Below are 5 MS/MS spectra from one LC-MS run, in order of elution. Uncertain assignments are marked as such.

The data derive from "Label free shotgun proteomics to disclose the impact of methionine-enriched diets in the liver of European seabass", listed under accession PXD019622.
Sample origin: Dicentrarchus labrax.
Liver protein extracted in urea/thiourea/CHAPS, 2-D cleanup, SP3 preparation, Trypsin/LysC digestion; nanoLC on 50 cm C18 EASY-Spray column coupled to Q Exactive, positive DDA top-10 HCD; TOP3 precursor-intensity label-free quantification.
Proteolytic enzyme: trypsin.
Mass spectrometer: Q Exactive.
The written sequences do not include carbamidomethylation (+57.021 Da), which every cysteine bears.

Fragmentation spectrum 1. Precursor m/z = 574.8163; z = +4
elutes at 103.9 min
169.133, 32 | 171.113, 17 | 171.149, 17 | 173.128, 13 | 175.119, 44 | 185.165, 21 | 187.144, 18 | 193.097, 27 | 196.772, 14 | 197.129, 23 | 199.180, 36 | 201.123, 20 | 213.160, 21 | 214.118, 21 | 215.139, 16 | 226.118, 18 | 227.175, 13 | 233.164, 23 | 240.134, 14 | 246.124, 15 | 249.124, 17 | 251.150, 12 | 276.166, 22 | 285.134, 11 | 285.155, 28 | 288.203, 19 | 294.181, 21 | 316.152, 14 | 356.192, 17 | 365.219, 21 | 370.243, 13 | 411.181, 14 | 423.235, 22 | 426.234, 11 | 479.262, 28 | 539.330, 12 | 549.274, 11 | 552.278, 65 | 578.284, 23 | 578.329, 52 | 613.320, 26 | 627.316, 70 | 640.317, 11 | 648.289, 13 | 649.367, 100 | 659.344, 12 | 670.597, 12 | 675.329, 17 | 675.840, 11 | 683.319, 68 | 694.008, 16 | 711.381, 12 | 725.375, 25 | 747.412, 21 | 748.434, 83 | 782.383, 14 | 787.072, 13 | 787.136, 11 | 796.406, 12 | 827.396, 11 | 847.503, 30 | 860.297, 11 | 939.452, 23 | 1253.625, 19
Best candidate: KQIEN[+0.9840]AQHFGVPVVVAVNAFK, possible; else KQIENAQ[+0.9840]HFGVPVVVAVNAFK, possible
Ions assigned (best match):
169.133, 32 [none] | 171.113, 17 [none] | 171.149, 17 [none] | 173.128, 13 [none] | 175.119, 44 [none] | 185.165, 21 [none] | 187.144, 18 [none] | 193.097, 27 [none] | 196.772, 14 [none] | 197.129, 23 [none] | 199.180, 36 [none] | 201.123, 20 [none] | 213.160, 21 [none] | 214.118, 21 [none] | 215.139, 16 [none] | 226.118, 18 [none] | 227.175, 13 [none] | 233.164, 23 [none] | 240.134, 14 [y_4++] | 246.124, 15 [none] | 249.124, 17 [none] | 251.150, 12 [none] | 276.166, 22 [none] | 285.134, 11 [none] | 285.155, 28 [internal AVN] | 288.203, 19 [none] | 294.181, 21 [y_2] | 316.152, 14 [none] | 356.192, 17 [internal AVNA] | 365.219, 21 [y_3] | 370.243, 13 [b_3] | 411.181, 14 [none] | 423.235, 22 [none] | 426.234, 11 [none] | 479.262, 28 [y_4] | 539.330, 12 [none] | 549.274, 11 [b_9++] | 552.278, 65 [none] | 578.284, 23 [none] | 578.329, 52 [y_5] | 613.320, 26 [none] | 627.316, 70 [b_11++] | 640.317, 11 [none] | 648.289, 13 [none] | 649.367, 100 [y_6] | 659.344, 12 [none] | 670.597, 12 [none] | 675.329, 17 [none] | 675.840, 11 [b_12++] | 683.319, 68 [none] | 694.008, 16 [none] | 711.381, 12 [none] | 725.375, 25 [b_13++] | 747.412, 21 [none] | 748.434, 83 [y_7] | 782.383, 14 [none] | 787.072, 13 [none] | 787.136, 11 [none] | 796.406, 12 [none] | 827.396, 11 [none] | 847.503, 30 [y_8] | 860.297, 11 [none] | 939.452, 23 [none] | 1253.625, 19 [b_11]

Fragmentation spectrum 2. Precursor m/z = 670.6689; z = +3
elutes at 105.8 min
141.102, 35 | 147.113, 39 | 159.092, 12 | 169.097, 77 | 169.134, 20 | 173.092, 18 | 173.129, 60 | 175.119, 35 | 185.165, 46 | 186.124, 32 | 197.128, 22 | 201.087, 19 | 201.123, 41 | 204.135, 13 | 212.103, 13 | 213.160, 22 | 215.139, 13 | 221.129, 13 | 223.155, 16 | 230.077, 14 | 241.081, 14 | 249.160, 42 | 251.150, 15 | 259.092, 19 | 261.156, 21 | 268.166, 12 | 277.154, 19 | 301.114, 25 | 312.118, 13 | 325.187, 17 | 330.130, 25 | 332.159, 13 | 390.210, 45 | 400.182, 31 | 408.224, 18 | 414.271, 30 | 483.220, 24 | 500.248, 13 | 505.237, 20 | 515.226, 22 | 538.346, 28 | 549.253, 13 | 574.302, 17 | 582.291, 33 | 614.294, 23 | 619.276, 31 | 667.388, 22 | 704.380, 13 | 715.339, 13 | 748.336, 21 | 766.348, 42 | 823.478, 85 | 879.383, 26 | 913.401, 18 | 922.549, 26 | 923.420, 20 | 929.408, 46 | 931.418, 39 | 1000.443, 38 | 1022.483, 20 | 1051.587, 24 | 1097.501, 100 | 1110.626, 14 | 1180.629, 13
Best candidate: TVNN[+0.9840]AVITVPAYFNDSQR, possible; else TVN[+0.9840]NAVITVPAYFNDSQR, unlikely
Ions assigned (best match):
141.102, 35 [none] | 147.113, 39 [none] | 159.092, 12 [none] | 169.097, 77 [none] | 169.134, 20 [none] | 173.092, 18 [none] | 173.129, 60 [a_2] | 175.119, 35 [y_1] | 185.165, 46 [none] | 186.124, 32 [none] | 197.128, 22 [none] | 201.087, 19 [none] | 201.123, 41 [b_2] | 204.135, 13 [none] | 212.103, 13 [none] | 213.160, 22 [none] | 215.139, 13 [none] | 221.129, 13 [none] | 223.155, 16 [none] | 230.077, 14 [none] | 241.081, 14 [none] | 249.160, 42 [none] | 251.150, 15 [none] | 259.092, 19 [none] | 261.156, 21 [none] | 268.166, 12 [internal VPA] | 277.154, 19 [none] | 301.114, 25 [internal NN[+0.9840]A] | 312.118, 13 [none] | 325.187, 17 [none] | 330.130, 25 [none] | 332.159, 13 [internal PAY] | 390.210, 45 [y_3] | 400.182, 31 [internal VNN[+0.9840]A] | 408.224, 18 [none] | 414.271, 30 [none] | 483.220, 24 [b_5-H2O] | 500.248, 13 [none] | 505.237, 20 [y_4] | 515.226, 22 [none] | 538.346, 28 [none] | 549.253, 13 [y_9++] | 574.302, 17 [none] | 582.291, 33 [b_6-H2O] | 614.294, 23 [none] | 619.276, 31 [y_5] | 667.388, 22 [none] | 704.380, 13 [none] | 715.339, 13 [none] | 748.336, 21 [y_6-H2O] | 766.348, 42 [y_6] | 823.478, 85 [none] | 879.383, 26 [none] | 913.401, 18 [none] | 922.549, 26 [none] | 923.420, 20 [none] | 929.408, 46 [y_7] | 931.418, 39 [none] | 1000.443, 38 [y_8] | 1022.483, 20 [none] | 1051.587, 24 [none] | 1097.501, 100 [y_9] | 1110.626, 14 [none] | 1180.629, 13 [none]

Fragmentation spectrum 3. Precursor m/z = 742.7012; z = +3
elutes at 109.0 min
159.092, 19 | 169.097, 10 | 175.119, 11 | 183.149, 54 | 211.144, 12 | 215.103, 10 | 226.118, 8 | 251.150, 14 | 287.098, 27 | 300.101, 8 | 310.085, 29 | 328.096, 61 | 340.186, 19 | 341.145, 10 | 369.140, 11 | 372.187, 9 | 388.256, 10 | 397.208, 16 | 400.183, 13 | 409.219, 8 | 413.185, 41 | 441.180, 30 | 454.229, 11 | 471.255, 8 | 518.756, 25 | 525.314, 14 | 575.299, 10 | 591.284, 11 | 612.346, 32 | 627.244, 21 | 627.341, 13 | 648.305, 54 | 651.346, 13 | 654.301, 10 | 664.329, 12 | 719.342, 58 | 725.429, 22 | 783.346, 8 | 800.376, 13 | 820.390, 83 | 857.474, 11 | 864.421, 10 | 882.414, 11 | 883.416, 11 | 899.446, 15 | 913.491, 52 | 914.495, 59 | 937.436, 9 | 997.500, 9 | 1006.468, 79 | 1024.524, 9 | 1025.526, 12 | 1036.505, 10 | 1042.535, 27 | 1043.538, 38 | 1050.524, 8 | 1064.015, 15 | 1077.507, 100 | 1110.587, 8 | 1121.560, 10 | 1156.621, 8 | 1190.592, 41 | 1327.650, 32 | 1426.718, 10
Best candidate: VN[+0.9840]GNLETAVHLAWTAGSNNTR, confident
Ions assigned:
159.092, 19 [W immonium] | 169.097, 10 [none] | 175.119, 11 [y_1] | 183.149, 54 [none] | 211.144, 12 [none] | 215.103, 10 [b_2] | 226.118, 8 [none] | 251.150, 14 [internal HL] | 287.098, 27 [internal N[+0.9840]GN] | 300.101, 8 [none] | 310.085, 29 [none] | 328.096, 61 [none] | 340.186, 19 [none] | 341.145, 10 [none] | 369.140, 11 [b_4-NH3] | 372.187, 9 [none] | 388.256, 10 [none] | 397.208, 16 [none] | 400.183, 13 [internal N[+0.9840]GNL] | 409.219, 8 [internal TAVH] | 413.185, 41 [none] | 441.180, 30 [none] | 454.229, 11 [none] | 471.255, 8 [none] | 518.756, 25 [b_10++] | 525.314, 14 [none] | 575.299, 10 [b_11++] | 591.284, 11 [y_5] | 612.346, 32 [none] | 627.244, 21 [none] | 627.341, 13 [none] | 648.305, 54 [y_6] | 651.346, 13 [none] | 654.301, 10 [none] | 664.329, 12 [y_12++] | 719.342, 58 [y_7] | 725.429, 22 [none] | 783.346, 8 [b_8-NH3] | 800.376, 13 [b_8] | 820.390, 83 [y_8] | 857.474, 11 [none] | 864.421, 10 [y_16++] | 882.414, 11 [b_9-NH3] | 883.416, 11 [b_9-NH3 isotope] | 899.446, 15 [b_9] | 913.491, 52 [none] | 914.495, 59 [none] | 937.436, 9 [none] | 997.500, 9 [y_19-H2O++] | 1006.468, 79 [y_9] | 1024.524, 9 [none] | 1025.526, 12 [none] | 1036.505, 10 [b_10] | 1042.535, 27 [none] | 1043.538, 38 [none] | 1050.524, 8 [none] | 1064.015, 15 [y_20++] | 1077.507, 100 [y_10] | 1110.587, 8 [none] | 1121.560, 10 [none] | 1156.621, 8 [none] | 1190.592, 41 [y_11] | 1327.650, 32 [y_12] | 1426.718, 10 [y_13]

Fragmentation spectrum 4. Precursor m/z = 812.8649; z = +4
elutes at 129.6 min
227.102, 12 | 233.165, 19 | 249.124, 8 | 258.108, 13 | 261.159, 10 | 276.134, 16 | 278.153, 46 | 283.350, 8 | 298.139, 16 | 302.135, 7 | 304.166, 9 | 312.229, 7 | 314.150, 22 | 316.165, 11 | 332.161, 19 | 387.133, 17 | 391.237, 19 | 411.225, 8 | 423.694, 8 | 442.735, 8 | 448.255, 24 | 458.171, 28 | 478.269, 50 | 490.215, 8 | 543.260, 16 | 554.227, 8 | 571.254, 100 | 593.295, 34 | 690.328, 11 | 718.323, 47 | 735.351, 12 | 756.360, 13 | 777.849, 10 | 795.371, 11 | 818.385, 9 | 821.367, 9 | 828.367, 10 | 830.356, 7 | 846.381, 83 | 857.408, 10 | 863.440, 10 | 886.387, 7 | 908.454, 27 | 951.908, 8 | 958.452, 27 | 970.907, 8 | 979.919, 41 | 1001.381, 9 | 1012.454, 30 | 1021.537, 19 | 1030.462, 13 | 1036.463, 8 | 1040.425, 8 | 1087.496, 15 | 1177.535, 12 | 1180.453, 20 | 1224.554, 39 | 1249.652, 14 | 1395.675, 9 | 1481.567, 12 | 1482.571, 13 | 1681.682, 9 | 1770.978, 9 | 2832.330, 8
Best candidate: CPEALFQPSFLGMESCGIHETTYN[+0.9840]SIMK, confident
Ions assigned:
227.102, 12 [internal PE] | 233.165, 19 [internal LF-CO] | 249.124, 8 [none] | 258.108, 13 [none] | 261.159, 10 [internal LF] | 276.134, 16 [internal FQ] | 278.153, 46 [y_2] | 283.350, 8 [none] | 298.139, 16 [internal PEA] | 302.135, 7 [none] | 304.166, 9 [none] | 312.229, 7 [none] | 314.150, 22 [internal PSF-H2O] | 316.165, 11 [none] | 332.161, 19 [internal PSF] | 387.133, 17 [b_3] | 391.237, 19 [y_3] | 411.225, 8 [internal PEAL] | 423.694, 8 [none] | 442.735, 8 [none] | 448.255, 24 [none] | 458.171, 28 [b_4] | 478.269, 50 [y_4] | 490.215, 8 [none] | 543.260, 16 [a_5] | 554.227, 8 [none] | 571.254, 100 [b_5] | 593.295, 34 [y_5] | 690.328, 11 [a_6] | 718.323, 47 [b_6] | 735.351, 12 [none] | 756.360, 13 [y_6] | 777.849, 10 [y_13++] | 795.371, 11 [none] | 818.385, 9 [a_7] | 821.367, 9 [y_14++] | 828.367, 10 [b_7-H2O] | 830.356, 7 [none] | 846.381, 83 [b_7] | 857.408, 10 [y_7] | 863.440, 10 [none] | 886.387, 7 [none] | 908.454, 27 [none] | 951.908, 8 [none] | 958.452, 27 [y_8] | 970.907, 8 [y_17-H2O++] | 979.919, 41 [y_17++] | 1001.381, 9 [none] | 1012.454, 30 [b_9-H2O] | 1021.537, 19 [none] | 1030.462, 13 [b_9] | 1036.463, 8 [y_18++] | 1040.425, 8 [none] | 1087.496, 15 [y_9] | 1177.535, 12 [b_10] | 1180.453, 20 [none] | 1224.554, 39 [y_10] | 1249.652, 14 [none] | 1395.675, 9 [none] | 1481.567, 12 [none] | 1482.571, 13 [none] | 1681.682, 9 [none] | 1770.978, 9 [none] | 2832.330, 8 [none]

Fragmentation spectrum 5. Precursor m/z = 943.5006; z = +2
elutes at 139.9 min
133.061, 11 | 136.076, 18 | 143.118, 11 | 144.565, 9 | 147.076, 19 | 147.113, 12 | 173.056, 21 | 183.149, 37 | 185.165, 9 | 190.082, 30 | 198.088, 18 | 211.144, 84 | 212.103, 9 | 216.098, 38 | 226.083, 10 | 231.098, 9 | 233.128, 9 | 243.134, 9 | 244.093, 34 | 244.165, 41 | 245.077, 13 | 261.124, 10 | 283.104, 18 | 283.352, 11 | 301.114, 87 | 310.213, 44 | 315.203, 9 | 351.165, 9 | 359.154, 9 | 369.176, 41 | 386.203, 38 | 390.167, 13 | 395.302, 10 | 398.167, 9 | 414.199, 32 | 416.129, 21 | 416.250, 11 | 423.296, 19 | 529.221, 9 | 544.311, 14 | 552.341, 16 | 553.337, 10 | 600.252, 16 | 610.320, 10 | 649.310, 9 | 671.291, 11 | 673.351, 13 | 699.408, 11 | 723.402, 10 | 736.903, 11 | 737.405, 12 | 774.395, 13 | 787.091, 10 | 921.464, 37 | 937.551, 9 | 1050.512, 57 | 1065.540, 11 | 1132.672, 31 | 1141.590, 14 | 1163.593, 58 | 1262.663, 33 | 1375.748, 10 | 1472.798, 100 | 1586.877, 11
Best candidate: GN[+0.9840]QLPLVIEFTEQTAPK, confident
Ions assigned:
133.061, 11 [none] | 136.076, 18 [none] | 143.118, 11 [none] | 144.565, 9 [none] | 147.076, 19 [none] | 147.113, 12 [y_1] | 173.056, 21 [b_2] | 183.149, 37 [internal LP-CO] | 185.165, 9 [none] | 190.082, 30 [none] | 198.088, 18 [none] | 211.144, 84 [internal LP] | 212.103, 9 [none] | 216.098, 38 [internal N[+0.9840]Q-CO] | 226.083, 10 [none] | 231.098, 9 [internal TE] | 233.128, 9 [none] | 243.134, 9 [internal IE] | 244.093, 34 [internal N[+0.9840]Q] | 244.165, 41 [y_2] | 245.077, 13 [none] | 261.124, 10 [none] | 283.104, 18 [b_3-H2O] | 283.352, 11 [none] | 301.114, 87 [b_3] | 310.213, 44 [internal PLV] | 315.203, 9 [y_3] | 351.165, 9 [none] | 359.154, 9 [internal TEQ] | 369.176, 41 [none] | 386.203, 38 [a_4] | 390.167, 13 [none] | 395.302, 10 [none] | 398.167, 9 [none] | 414.199, 32 [b_4] | 416.129, 21 [none] | 416.250, 11 [y_4] | 423.296, 19 [internal LPLV] | 529.221, 9 [none] | 544.311, 14 [y_5] | 552.341, 16 [internal PLVIE] | 553.337, 10 [none] | 600.252, 16 [none] | 610.320, 10 [none] | 649.310, 9 [none] | 671.291, 11 [none] | 673.351, 13 [y_6] | 699.408, 11 [internal PLVIEF] | 723.402, 10 [b_7] | 736.903, 11 [y_13++] | 737.405, 12 [y_13++ isotope] | 774.395, 13 [y_7] | 787.091, 10 [none] | 921.464, 37 [y_8] | 937.551, 9 [none] | 1050.512, 57 [y_9] | 1065.540, 11 [none] | 1132.672, 31 [none] | 1141.590, 14 [none] | 1163.593, 58 [y_10] | 1262.663, 33 [y_11] | 1375.748, 10 [y_12] | 1472.798, 100 [y_13] | 1586.877, 11 [none]